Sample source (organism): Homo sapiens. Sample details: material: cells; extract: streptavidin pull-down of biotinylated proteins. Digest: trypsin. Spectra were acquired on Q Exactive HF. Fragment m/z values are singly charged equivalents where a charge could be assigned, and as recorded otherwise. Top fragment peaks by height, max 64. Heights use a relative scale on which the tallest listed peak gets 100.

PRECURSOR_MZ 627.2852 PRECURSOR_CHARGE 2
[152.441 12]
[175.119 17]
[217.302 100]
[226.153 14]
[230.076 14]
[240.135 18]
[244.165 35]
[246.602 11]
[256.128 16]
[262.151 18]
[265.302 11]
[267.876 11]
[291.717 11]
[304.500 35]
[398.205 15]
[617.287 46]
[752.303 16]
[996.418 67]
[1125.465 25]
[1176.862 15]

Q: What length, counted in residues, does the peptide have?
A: It has 10 residues.

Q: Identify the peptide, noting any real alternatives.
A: KEDTYPEESR
Confidence: 99%

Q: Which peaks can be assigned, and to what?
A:
* 175.119 = y1+
* 262.151 = y2+
* 617.287 = y5+
* 996.418 = y8+
* 1125.465 = y9+
* 240.135 = b2-H2O+

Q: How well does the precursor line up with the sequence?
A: The theoretical value, m/z 627.2859, yields a relative error of -1.0 ppm.

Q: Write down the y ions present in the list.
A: y1, y2, y5, y8 and y9.